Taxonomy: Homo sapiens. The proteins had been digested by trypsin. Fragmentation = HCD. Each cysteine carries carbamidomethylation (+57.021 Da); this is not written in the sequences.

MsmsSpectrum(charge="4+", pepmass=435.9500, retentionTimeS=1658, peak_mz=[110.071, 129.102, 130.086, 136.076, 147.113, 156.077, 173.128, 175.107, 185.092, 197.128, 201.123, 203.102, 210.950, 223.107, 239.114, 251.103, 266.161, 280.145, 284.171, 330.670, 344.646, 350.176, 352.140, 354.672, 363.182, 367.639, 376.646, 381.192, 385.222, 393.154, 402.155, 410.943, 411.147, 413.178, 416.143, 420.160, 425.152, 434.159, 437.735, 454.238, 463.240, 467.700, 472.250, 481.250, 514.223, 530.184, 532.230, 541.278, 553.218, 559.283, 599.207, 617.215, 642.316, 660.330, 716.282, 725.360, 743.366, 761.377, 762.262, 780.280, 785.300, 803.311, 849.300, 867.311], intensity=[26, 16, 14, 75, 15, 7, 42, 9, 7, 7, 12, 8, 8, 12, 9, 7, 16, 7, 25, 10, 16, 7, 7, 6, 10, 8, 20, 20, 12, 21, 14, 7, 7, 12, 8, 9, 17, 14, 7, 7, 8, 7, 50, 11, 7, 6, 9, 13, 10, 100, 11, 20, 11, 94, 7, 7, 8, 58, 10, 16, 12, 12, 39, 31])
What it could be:
1) M(ox)MHGGSYSLTTSSTHK - 65%
2) MM(ox)HGGSYSLTTSSTHK - 25%
Organism: Homo sapiens
Ions assigned for the leading candidate:
147.11: y1 +K
284.17: y2 +H
385.22: y3 +T
472.25: y4 +S
559.28: y5 +S
280.15: y5++
660.33: y6 +T
330.67: y6++
761.38: y7 +T
381.19: y7++
437.74: y8++ +L
481.25: y9++ +S
416.14: b3 +M(ox)MH
530.18: b5 +GG
617.22: b6 +S
780.28: b7 +Y
867.31: b8 +S
434.16: b8++
532.23: b15+++
129.10: y1-H2O
130.09: y1-NH3
266.16: y2-H2O
454.24: y4-H2O
541.28: y5-H2O
642.32: y6-H2O
743.37: y7-H2O
553.22: b6-CH4SO
599.21: b6-H2O
716.28: b7-CH4SO
762.26: b7-H2O
803.31: b8-CH4SO
849.30: b8-H2O
425.15: b8-H2O++
173.13: int(SL-CO)
175.11: int(TT-CO)
185.09: int(TT-H2O)
201.12: int(SL)
203.10: int(TT)
223.11: int(SY-CO)
239.11: int(TH)
251.10: int(SY)
413.18: int(SSTH)
110.07: immonium H
136.08: immonium Y